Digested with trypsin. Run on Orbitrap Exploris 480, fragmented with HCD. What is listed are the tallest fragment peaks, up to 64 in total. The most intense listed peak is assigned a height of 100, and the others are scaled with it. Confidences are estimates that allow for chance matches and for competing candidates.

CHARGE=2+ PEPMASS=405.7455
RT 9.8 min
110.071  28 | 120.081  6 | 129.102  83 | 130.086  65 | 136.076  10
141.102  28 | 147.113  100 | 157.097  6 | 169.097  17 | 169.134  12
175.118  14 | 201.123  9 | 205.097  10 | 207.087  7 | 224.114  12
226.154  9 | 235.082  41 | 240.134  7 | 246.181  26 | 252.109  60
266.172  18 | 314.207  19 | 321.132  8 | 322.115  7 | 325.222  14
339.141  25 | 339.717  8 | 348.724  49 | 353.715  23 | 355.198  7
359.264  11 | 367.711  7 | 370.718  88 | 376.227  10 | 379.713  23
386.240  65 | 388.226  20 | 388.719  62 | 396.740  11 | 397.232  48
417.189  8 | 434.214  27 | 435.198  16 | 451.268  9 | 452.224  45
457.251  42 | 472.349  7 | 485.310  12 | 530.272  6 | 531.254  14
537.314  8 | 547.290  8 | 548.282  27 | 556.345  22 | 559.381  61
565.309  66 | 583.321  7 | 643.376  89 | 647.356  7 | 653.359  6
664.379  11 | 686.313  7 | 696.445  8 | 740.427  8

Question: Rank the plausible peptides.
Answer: NHSILVK (99%)

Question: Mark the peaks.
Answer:
- 110.071: imm(H)
- 129.102: y(1)-H2O
- 130.086: y(1)-NH3
- 147.113: y(1)
- 201.123: internal SI
- 224.114: a(2)
- 235.082: b(2)-NH3
- 246.181: y(2)
- 252.109: b(2)
- 314.207: internal SIL
- 321.132: b(3)-H2O
- 322.115: b(3)-NH3
- 339.141: b(3)
- 339.717: y(6)-H2O++
- 348.724: y(6)++
- 359.264: y(3)
- 396.740: precursor-H2O++
- 397.232: precursor-NH3++
- 434.214: b(4)-H2O
- 435.198: b(4)-NH3
- 451.268: internal HSIL
- 452.224: b(4)
- 472.349: y(4)
- 537.314: a(5)
- 548.282: b(5)-NH3
- 559.381: y(5)
- 565.309: b(5)
- 647.356: b(6)-NH3
- 664.379: b(6)
- 696.445: y(6)

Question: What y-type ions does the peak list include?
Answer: y1, y2, y3, y4, y5 and y6.

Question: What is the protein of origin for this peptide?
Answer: Aminotransferase (Amuc_1749, B2UML1), residues 565 to 571.